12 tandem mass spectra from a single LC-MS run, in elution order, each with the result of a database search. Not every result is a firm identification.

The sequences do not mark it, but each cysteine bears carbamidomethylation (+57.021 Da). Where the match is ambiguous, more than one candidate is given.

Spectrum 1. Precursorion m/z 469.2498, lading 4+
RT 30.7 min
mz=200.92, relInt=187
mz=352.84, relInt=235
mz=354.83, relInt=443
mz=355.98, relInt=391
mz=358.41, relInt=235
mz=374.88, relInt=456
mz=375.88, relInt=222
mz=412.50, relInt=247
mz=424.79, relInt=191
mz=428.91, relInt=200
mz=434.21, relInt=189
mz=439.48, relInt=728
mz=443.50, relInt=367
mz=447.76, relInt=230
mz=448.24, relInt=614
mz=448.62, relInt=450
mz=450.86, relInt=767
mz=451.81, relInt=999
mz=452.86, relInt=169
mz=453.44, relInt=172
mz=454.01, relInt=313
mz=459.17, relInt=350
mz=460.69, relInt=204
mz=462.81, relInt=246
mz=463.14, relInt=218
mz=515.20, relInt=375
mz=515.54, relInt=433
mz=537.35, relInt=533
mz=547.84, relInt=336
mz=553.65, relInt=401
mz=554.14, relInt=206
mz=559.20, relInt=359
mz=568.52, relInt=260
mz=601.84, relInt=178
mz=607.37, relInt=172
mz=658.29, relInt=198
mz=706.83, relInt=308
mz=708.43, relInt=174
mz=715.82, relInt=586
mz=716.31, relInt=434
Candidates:
1) SKDIDIELHTAGQYKR (prob. 90%)
Mods: none; Precursor mass error: +0.4 ppm; Explained intensity: 28%; Backbone bonds with an ion: 6 of 15; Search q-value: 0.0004
Matched peaks:
412.50	y7(2+)
537.35	y9(2+)
601.84	y10(2+)
658.29	y11(2+)
439.48	y11(3+)
715.82	y12(2+)
515.54	y13(3+)
559.20	b5
448.24	y3-H2O

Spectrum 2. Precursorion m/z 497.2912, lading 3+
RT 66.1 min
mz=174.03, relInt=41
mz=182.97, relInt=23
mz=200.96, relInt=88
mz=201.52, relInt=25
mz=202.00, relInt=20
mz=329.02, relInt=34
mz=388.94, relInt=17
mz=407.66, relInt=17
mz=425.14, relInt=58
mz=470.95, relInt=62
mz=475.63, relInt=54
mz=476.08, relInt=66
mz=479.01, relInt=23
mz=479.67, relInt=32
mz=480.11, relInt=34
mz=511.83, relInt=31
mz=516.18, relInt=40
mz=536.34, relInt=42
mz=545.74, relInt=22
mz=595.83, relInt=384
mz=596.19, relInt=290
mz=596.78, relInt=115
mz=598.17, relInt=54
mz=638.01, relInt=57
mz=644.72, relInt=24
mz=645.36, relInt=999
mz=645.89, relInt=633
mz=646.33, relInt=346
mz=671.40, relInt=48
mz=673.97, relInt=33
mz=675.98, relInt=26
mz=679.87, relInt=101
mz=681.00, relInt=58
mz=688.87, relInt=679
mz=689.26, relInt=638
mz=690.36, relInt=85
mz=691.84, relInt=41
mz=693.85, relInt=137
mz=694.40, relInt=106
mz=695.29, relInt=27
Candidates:
1) ISVTSLISASAQGKK (prob. 90%)
Mods: none; Precursor mass error: +0.4 ppm; Explained intensity: 40%; Backbone bonds with an ion: 3 of 14; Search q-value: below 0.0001
Matched peaks:
595.83	y12(2+)
645.36	y13(2+)
688.87	y14(2+)
200.96	b2
679.87	y14-H2O(2+)

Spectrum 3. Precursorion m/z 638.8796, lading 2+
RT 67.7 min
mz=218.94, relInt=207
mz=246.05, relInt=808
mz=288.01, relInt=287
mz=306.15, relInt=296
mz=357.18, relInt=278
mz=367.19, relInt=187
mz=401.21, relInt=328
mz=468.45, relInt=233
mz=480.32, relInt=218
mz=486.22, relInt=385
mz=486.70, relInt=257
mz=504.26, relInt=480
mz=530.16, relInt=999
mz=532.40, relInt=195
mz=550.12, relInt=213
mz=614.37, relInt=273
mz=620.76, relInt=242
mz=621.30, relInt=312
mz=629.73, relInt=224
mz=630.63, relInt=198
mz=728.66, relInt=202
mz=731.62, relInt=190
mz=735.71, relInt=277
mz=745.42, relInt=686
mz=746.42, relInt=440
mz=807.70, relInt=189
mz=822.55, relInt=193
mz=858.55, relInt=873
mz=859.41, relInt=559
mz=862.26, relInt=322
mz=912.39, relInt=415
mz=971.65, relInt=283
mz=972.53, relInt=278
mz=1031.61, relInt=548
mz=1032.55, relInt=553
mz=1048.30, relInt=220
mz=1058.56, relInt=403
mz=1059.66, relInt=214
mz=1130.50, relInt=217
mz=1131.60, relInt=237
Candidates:
1) AFSILLKEEVK (prob. 99%)
Mods: none; Precursor mass error: +0.6 ppm; Explained intensity: 58%; Backbone bonds with an ion: 6 of 10; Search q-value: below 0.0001
Matched peaks:
246.05	y2
504.26	y4
745.42	y6
858.55	y7
971.65	y8
1058.56	y9
530.16	y9(2+)
306.15	b3
532.40	b5
1031.61	b9
357.18	y3-H2O
614.37	y5-H2O
288.01	b3-H2O
401.21	b4-H2O
486.22	y8(2+) or y4-H2O
629.73	precursor-H2O(2+)
859.41	y7 13C
1059.66	y9 13C

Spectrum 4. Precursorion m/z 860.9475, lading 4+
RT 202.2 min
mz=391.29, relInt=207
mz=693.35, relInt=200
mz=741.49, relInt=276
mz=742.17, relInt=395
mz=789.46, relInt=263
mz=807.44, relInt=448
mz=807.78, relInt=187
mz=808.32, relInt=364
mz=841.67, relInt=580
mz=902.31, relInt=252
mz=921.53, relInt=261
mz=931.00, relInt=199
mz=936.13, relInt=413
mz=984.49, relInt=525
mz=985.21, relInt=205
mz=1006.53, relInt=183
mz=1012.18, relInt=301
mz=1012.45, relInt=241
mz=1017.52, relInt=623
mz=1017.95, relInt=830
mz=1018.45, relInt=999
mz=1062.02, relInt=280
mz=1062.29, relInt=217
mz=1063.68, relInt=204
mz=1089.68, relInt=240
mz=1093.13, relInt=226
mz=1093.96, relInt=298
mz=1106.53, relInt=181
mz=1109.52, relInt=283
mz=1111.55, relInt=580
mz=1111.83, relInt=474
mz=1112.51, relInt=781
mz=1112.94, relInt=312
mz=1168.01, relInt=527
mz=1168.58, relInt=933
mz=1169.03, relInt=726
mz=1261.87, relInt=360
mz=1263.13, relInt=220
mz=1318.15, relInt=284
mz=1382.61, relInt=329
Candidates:
1) ASFALQGAHLLSWKPAGEEEVLWLSNNTPFK (prob. 90%)
Mods: none; Precursor mass error: +1.3 ppm; Explained intensity: 29%; Backbone bonds with an ion: 8 of 30; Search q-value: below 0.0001
Matched peaks:
391.29	y3
807.44	y7
1106.53	y9
984.49	y26(3+)
1109.52	b11
1382.61	b13
1062.02	b20(2+)
1111.55	b21(2+)
741.49	b21(3+)
1168.01	b22(2+)
1318.15	b24(2+)
1017.52	b28(3+)

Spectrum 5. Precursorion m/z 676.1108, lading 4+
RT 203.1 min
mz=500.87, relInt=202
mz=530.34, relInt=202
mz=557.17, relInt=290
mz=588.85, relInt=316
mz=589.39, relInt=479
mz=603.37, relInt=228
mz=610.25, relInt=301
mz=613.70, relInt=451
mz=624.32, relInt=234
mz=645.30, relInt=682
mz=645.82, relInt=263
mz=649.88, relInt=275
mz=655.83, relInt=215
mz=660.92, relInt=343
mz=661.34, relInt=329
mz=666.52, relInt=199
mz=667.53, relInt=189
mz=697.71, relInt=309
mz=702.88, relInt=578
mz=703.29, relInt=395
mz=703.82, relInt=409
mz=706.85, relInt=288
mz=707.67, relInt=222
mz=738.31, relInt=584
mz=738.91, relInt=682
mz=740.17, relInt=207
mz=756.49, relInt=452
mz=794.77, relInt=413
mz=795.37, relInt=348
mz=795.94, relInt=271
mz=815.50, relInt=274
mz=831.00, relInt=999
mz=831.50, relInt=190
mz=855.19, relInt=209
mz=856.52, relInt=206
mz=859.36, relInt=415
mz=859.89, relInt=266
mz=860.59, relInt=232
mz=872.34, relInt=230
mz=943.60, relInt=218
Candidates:
1) VIKESLWQELADITDKTQLEWR (prob. 90%)
Mods: none; Precursor mass error: +0.7 ppm; Explained intensity: 27%; Backbone bonds with an ion: 7 of 21; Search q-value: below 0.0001
Matched peaks:
603.37	y4
702.88	y11(2+)
794.77	y13(2+)
859.36	y14(2+)
856.52	b7
706.85	b12(2+)
624.32	b16(3+)
815.50	y6-NH3
943.60	y7-NH3
557.17	b5 or b9(2+)
738.31	y12(2+) or b19(3+)

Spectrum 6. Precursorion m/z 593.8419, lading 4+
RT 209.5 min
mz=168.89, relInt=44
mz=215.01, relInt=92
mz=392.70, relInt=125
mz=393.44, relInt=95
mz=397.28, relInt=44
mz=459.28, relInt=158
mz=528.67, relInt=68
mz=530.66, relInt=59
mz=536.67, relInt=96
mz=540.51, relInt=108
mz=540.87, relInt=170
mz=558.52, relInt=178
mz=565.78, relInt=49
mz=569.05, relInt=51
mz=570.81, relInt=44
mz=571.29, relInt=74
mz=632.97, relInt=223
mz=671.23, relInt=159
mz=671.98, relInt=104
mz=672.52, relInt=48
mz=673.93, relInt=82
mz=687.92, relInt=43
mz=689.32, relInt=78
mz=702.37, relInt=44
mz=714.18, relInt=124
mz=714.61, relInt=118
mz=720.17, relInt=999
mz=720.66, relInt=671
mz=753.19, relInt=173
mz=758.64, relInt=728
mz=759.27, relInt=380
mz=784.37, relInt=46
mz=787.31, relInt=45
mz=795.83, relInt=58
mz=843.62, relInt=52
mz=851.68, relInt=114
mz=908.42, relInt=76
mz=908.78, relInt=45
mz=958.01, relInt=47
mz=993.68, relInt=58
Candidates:
1) WGVGKPLYQDLISRTKAALQK (prob. 90%)
Mods: none; Precursor mass error: +0.4 ppm; Explained intensity: 25%; Backbone bonds with an ion: 4 of 20; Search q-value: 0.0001
Matched peaks:
459.28	y4
759.27	y7
558.52	y10(2+)
672.52	y12(2+)
958.01	b17(2+)
720.66	b13-H2O(2+) or b7-H2O

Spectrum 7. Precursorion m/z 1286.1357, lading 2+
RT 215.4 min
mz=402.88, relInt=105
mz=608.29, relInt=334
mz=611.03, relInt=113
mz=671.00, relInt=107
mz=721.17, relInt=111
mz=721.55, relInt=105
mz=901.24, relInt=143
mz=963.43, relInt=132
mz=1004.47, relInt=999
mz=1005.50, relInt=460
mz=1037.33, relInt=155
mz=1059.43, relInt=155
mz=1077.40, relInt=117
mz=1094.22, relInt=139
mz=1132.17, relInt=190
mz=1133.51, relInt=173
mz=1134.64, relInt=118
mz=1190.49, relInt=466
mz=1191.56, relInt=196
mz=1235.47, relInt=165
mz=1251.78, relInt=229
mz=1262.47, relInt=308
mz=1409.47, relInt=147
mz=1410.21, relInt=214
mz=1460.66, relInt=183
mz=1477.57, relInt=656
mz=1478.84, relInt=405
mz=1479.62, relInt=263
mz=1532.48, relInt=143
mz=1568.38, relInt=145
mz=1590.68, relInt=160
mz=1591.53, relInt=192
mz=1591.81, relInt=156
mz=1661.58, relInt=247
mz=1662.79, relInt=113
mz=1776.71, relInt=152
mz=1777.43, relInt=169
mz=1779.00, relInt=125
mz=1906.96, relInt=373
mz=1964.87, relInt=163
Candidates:
1) EYASTIMNAIWTGEPSVIYGNVR (prob. 90%)
Mods: none; Precursor mass error: +3.6 ppm; Explained intensity: 59%; Backbone bonds with an ion: 9 of 22; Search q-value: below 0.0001
Matched peaks:
608.29	y5
721.17	y6
1004.47	y9
1133.51	y10
1190.49	y11
1477.57	y13
1590.68	y14
1661.58	y15
1906.96	y17
1094.22	b10
1460.66	y13-NH3
963.43	b9-H2O
1077.40	b10-NH3
1262.47	b11-H2O
1005.50	y9 13C
1134.64	y10 13C
1191.56	y11 13C
1591.53	y14 13C

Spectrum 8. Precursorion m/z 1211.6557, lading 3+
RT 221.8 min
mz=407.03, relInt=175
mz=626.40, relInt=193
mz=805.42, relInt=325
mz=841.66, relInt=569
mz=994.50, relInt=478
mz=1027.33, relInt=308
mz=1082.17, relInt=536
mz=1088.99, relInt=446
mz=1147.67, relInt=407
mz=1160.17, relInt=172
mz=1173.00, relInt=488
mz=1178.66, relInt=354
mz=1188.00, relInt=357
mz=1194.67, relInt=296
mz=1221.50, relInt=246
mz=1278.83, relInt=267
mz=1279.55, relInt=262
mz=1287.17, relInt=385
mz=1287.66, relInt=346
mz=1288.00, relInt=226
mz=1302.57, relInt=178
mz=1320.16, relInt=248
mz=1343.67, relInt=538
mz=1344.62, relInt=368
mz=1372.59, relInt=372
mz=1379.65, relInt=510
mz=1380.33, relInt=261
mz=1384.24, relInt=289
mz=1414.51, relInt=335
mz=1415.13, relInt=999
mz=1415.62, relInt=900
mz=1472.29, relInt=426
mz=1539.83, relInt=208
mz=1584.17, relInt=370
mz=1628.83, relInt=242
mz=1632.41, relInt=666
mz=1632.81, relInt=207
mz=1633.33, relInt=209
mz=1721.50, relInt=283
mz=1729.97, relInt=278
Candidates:
1) VGTLPSHLAALMQTNINVQTLLTEAILTENRDR (prob. 90%)
Mods: none; Precursor mass error: +2.7 ppm; Explained intensity: 27%; Backbone bonds with an ion: 7 of 32; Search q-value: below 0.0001
Matched peaks:
1221.50	y21(2+)
1287.17	y22(2+)
1343.67	y23(2+)
1379.65	y24(2+)
1415.13	y25(2+)
1539.83	y27(2+)
1178.66	y32(3+)
805.42	b8
1302.57	b13-NH3
1729.97	b32(2+) or y31-H2O(2+)

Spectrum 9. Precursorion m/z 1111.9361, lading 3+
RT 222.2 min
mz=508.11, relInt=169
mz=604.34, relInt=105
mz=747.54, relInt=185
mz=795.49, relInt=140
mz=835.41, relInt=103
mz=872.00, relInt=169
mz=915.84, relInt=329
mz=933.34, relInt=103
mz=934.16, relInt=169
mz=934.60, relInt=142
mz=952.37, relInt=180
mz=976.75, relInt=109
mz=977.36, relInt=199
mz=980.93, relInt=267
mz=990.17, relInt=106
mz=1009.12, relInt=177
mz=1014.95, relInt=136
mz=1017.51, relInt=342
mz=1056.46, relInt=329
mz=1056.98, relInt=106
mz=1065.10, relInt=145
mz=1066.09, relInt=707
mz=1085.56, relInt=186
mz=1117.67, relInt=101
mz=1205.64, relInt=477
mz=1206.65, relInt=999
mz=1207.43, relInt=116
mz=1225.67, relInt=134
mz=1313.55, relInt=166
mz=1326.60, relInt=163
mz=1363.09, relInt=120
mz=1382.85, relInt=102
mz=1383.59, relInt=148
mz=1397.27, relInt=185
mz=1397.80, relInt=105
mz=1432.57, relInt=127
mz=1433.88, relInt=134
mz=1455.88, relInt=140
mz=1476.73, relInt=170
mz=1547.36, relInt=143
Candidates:
1) VNNVDPAKLQESSPLPVLGAVPWSFDLIATR (prob. 60%)
2) something else (prob. 40%)
Matched peaks:
835.41	y7
1205.64	y10
1432.57	y13
976.75	y18(2+)
1382.85	b13
1065.10	b21(2+)
1206.65	b23(2+)
934.60	b9-NH3
1056.46	b21-H2O(2+) or b21-NH3(2+)

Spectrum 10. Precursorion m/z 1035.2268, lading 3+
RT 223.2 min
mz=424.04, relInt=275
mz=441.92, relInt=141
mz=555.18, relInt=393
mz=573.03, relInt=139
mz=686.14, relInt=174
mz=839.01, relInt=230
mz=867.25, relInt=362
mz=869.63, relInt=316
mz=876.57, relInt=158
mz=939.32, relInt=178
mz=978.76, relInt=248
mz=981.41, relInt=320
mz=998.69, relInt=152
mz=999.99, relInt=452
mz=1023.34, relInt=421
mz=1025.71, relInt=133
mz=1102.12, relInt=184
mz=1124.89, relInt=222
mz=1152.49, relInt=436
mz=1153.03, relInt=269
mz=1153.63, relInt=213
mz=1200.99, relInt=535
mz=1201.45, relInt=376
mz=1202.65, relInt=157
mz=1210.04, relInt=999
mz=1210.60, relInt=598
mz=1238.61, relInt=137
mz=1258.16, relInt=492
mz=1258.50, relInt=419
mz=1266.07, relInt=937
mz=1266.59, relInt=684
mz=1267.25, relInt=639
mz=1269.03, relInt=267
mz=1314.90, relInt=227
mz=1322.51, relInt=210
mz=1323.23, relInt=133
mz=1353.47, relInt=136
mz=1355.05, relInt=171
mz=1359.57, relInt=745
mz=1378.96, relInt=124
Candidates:
1) [Gln->pyro-Glu]-QCSTLLNTIELATLGATLAAGGVNPLTHKR (prob. 60%)
2) something else (prob. 40%)
Matched peaks:
981.41	y20(2+)
1102.12	y22(2+)
1152.49	y23(2+)
1210.04	y24(2+)
1266.07	y25(2+)
1322.51	y26(2+)
686.14	b6
555.18	b5-H2O
1238.61	b11-H2O

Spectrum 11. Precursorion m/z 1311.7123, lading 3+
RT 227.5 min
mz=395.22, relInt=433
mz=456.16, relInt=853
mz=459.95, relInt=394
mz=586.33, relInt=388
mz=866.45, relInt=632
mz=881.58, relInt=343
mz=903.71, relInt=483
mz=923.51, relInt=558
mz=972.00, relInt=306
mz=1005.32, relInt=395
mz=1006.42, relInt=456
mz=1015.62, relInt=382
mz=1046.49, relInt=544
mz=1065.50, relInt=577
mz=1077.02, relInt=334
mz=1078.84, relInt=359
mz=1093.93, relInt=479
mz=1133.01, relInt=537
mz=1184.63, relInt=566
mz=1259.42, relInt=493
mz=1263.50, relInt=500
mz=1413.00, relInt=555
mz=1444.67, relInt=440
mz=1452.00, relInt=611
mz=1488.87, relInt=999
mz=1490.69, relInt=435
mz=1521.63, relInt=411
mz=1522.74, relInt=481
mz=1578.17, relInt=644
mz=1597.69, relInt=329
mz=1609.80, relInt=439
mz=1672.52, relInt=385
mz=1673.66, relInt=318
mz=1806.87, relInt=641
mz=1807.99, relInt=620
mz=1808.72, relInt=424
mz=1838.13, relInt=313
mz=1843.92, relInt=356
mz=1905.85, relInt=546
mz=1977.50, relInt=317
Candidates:
1) QVYLNVGNFLLGVAALGLDAVPIEGFDAAILDAEFGLK (prob. 60%)
2) something else (prob. 40%)
Matched peaks:
1005.32	y9
903.71	y17(2+)
1046.49	y20(2+)
1488.87	b14
1521.63	b30(2+)
1578.17	b31(2+)
1808.72	b35(2+)

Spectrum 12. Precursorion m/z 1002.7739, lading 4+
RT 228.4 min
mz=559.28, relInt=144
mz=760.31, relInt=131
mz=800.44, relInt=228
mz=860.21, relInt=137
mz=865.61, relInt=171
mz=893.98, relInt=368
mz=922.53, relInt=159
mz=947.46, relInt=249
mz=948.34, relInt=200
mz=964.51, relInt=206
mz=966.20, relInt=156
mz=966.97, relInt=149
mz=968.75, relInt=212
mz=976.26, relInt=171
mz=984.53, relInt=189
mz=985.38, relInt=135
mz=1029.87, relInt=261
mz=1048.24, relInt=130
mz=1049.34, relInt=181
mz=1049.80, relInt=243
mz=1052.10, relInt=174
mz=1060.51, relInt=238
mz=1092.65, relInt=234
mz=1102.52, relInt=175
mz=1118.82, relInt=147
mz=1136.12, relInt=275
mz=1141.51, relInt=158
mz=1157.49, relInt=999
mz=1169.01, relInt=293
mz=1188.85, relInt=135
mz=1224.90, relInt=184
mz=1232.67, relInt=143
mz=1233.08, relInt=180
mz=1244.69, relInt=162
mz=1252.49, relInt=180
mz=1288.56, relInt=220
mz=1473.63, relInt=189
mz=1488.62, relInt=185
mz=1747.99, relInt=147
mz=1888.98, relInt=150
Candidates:
1) ELASLLSDFGLDIVAQTDLGVDSAEETGLTFIENAILK (prob. 90%)
Mods: none; Precursor mass error: +3.8 ppm; Explained intensity: 27%; Backbone bonds with an ion: 10 of 37; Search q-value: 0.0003
Matched peaks:
800.44	y7
947.46	y8
1060.51	y20(2+)
1169.01	y22(2+)
1233.08	y23(2+)
1488.62	y28(2+)
1747.99	y33(2+)
976.26	b9
1473.63	b14
1888.98	b18
1029.87	b20(2+)

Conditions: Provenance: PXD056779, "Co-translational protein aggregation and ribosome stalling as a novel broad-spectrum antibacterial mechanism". The biological source of the sample is Escherichia coli. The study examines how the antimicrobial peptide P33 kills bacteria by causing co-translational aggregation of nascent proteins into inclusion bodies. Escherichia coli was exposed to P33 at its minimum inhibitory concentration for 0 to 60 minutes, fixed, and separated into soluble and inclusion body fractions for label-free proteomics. Recorded for this sample: material: cells. Proteins were digested with trypsin. Instrument: LTQ Orbitrap Elite. Low-resolution MS/MS; allow 0.5 m/z on fragment masses.